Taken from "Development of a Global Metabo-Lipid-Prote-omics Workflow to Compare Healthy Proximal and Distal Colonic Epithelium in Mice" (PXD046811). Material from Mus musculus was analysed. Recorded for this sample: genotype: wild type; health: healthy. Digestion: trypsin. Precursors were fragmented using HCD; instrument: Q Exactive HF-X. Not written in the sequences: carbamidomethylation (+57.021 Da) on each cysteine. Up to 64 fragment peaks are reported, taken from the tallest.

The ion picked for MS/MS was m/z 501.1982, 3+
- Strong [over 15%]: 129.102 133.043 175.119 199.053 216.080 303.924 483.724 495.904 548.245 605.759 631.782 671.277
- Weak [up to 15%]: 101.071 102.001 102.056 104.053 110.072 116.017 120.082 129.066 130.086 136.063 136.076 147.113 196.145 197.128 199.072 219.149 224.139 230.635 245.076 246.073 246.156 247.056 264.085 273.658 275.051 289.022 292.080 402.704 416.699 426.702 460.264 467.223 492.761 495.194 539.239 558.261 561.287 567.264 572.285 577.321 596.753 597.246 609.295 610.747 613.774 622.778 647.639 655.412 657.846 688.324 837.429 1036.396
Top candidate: CMDENNYDRER 0.99
Calculated monoisotopic mass: 1500.5722 Da
Precursor error: +0.4 ppm
Share of listed intensity explained: 48%
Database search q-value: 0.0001
Protein match: Coiled-coil-helix-coiled-coil-helix domain-containing protein 7 (Chchd7, Q8K2Q5)
Protein's organism: Mus musculus
Precursor neutral mass: 1500.573 Da
Residues the ladder does not order: N6-D8, R9-E10
What each peak is: 102.06 is immonium E, 104.05 is immonium M, 133.04 is a1, 136.08 is immonium Y, 175.12 is y1, 230.64 is y3^2, 245.08 is int. DE, 264.09 is a2, 292.08 is b2, 426.70 is y6^2, 460.26 is y3, 483.72 is y7^2, 495.19 is p-H2O^3, 539.24 is y8-H2O^2, 548.25 is y8^2, 558.26 is y4-NH3, 596.75 is y9-H2O^2, 597.25 is y9-NH3^2, 605.76 is y9^2, 671.28 is y10^2